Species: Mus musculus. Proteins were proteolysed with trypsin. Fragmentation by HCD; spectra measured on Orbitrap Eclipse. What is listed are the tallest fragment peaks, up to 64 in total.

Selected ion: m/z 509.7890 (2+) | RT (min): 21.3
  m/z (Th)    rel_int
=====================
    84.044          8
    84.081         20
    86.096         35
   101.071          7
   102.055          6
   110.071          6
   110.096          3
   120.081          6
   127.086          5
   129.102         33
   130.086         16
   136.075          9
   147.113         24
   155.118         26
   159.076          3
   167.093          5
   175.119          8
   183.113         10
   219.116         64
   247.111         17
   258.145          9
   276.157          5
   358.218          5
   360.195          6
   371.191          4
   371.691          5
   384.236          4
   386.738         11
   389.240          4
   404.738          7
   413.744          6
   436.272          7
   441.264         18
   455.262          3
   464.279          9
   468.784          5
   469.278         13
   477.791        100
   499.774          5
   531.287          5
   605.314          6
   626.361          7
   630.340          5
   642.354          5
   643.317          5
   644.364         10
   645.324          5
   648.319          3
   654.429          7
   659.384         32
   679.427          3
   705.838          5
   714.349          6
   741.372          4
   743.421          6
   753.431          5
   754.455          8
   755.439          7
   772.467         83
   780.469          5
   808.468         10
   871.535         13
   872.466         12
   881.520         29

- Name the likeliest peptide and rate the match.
  - M(ox)VINRLEK (99%)

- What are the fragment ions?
  84.044 = Imm-E-H2O, 84.081 = Imm-K-NH3, 86.096 = Imm-L/I, 102.055 = Imm-E, 129.102 = y1-H2O, 130.086 = y1-NH3, 147.113 = y1, 183.113 = b2-CH4SO, 219.116 = a2, 247.111 = b2, 258.145 = y2-H2O, 276.157 = y2, 360.195 = b3, 384.236 = internal INR, 386.738 = y6++, 389.240 = y3, 436.272 = y7++, 477.791 = precursor-CH4SO++, 630.340 = b5, 642.354 = y5-NH3, 659.384 = y5, 679.427 = b6-CH4SO, 743.421 = b6, 754.455 = y6-H2O, 755.439 = y6-NH3, 772.467 = y6, 808.468 = b7-CH4SO, 871.535 = y7, 872.466 = b7

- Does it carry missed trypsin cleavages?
  The sequence shows 1: after R5.

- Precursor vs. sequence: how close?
  theoretical_mz=509.7893; error=-0.6 ppm.

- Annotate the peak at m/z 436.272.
  m/z 436.272 is due to y7++, that is, the last 7 residues (VINRLEK), charge 2+.

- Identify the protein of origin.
  T-complex protein 1 subunit theta (Cct8, P42932), residues 55 to 62; it is shared, with other genes numbering 1.